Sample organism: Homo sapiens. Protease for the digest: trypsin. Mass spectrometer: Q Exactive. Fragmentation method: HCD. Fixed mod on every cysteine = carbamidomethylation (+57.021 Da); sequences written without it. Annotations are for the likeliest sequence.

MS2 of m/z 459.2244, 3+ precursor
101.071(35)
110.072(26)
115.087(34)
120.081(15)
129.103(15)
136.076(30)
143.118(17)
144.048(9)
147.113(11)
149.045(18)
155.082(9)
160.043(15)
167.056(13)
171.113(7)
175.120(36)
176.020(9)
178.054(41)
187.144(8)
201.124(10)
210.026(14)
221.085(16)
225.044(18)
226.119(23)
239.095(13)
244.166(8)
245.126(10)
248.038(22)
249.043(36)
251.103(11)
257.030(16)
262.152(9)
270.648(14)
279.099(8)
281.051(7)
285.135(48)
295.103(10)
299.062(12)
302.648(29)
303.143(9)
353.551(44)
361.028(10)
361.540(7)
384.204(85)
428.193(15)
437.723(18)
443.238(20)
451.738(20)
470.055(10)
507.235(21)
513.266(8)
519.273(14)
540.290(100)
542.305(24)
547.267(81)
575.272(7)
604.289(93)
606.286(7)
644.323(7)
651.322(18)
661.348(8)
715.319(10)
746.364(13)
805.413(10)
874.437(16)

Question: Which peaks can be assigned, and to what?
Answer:
y5-CH4SO: 540.29
y5: 604.29
b3: 384.20
b4: 547.27
b2: 285.14
y1: 175.12
Q immonium: 101.07
Y immonium: 136.08
y5++: 302.65
H immonium: 110.07
y4: 507.24
y4-CH4SO: 443.24
F immonium: 120.08
a4: 519.27
y5-CH4SO++: 270.65
y6-NH3: 715.32
y10-NH3++: 606.29
b5: 644.32

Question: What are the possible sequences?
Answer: FHVYPQPGM(ox)QR (confidence 0.99)

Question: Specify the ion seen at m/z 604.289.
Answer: It is y5 at m/z 604.289: the last 5 residues (PGMQR), charge 1+.

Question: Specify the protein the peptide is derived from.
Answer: BAG family molecular chaperone regulator 3 (BAG3, O95817), residues 111 to 121.

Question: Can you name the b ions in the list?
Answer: b2, b3, b4 and b5.